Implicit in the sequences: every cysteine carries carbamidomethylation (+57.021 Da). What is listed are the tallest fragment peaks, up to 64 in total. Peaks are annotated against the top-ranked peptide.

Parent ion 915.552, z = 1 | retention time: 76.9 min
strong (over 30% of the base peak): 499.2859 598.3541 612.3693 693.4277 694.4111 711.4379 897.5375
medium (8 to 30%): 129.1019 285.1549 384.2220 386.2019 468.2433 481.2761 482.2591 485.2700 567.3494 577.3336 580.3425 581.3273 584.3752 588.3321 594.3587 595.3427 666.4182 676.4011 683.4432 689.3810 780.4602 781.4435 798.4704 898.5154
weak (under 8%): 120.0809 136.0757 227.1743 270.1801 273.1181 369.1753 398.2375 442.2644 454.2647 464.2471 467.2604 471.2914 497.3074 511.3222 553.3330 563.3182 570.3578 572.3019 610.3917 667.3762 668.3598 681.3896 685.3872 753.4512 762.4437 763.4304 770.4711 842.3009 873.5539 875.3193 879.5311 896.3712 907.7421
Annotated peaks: 588.3321 y6, 689.3810 y7 +T, 227.1743 b2 +IL, 442.2644 b4 +TN, 499.2859 b5 +G, 612.3693 b6 +L, 711.4379 b7 +V, 798.4704 b8 +S, 481.2761 b5-H2O, 482.2591 b5-NH3, 594.3587 b6-H2O, 595.3427 b6-NH3, 693.4277 b7-H2O, 694.4111 b7-NH3, 780.4602 b8-H2O, 781.4435 b8-NH3, 471.2914 a5, 584.3752 a6, 683.4432 a7, 770.4711 a8, 897.5375 precursor-H2O, 898.5154 precursor-NH3, 270.1801 int. GLV, 273.1181 int. TNG, 285.1549 int. NGL, 384.2220 int. NGLV, 386.2019 int. LTNG
Ranking: {"ILTNGLVSV": "99%"}
Modifications: none
Molecular formula: C41H74N10O13
Explained intensity: 66%
Bond coverage: 7 of 8
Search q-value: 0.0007
Measured neutral mass: 914.545 Da
Order not fixed by the main ion series: none

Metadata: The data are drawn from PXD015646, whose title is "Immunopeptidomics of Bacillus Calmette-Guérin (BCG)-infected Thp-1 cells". Sample details: organism: Homo sapiens infected with Mycobacterium bovis BCG; strain: THP-1; material: macrophage-like cells (PMA-differentiated); treatment: infection with BCG-GFP; extract: HLA class I-bound peptides (W6/32 immunoprecipitation); fraction: pooled even HPLC fractions. The analysis was done without digesting the sample with a protease. Recorded on Orbitrap Fusion Lumos.